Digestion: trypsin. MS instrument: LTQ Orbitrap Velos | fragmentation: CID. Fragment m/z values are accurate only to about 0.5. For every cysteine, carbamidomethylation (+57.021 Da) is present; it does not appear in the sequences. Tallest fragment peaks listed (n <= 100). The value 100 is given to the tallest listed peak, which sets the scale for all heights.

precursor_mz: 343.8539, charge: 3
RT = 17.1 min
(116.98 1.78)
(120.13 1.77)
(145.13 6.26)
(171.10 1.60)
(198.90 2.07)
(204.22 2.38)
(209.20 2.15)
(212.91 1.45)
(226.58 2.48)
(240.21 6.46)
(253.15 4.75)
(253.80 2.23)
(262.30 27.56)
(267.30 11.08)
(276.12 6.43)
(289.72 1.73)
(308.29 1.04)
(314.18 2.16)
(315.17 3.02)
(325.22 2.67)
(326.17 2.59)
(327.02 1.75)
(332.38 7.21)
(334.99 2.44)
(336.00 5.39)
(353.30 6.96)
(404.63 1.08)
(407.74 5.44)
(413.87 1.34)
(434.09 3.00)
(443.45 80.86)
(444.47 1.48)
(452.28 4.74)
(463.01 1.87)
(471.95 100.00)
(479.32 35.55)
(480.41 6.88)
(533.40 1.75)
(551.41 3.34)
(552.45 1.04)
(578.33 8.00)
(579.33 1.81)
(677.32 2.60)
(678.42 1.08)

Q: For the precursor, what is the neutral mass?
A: The value is 1028.540 Da, the product of (m/z − 1.00728) and 3.

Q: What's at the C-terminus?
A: Lysine (K).

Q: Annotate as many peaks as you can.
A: 204.22 is y2 +GK, 332.38 is y3 +Q, 479.32 is y4 +F, 240.21 is y4++, 578.33 is y5 +V, 677.32 is y6 +V, 407.74 is y7++ +H, 443.45 is y8++ +A, 471.95 is y9++ +G, 145.13 is b2 +SG, 353.30 is b4 +AH, 452.28 is b5 +V, 226.58 is b5++, 551.41 is b6 +V, 276.12 is b6++, 267.30 is b6-H2O++, 480.41 is y4 isotope, 552.45 is b6 isotope, 579.33 is y5 isotope, 678.42 is y6 isotope

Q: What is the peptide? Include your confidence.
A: SGAHVVFQGK
Estimated probability: 99%

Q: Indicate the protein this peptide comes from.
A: endo-polygalacturonase (HYQ45_018038, A0A8I2Z206), residues 73 to 82 (shared; other genes: 4).

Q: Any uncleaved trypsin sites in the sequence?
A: It has none.

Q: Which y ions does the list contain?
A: y2, y3, y4, y5, y6, y7, y8 and y9.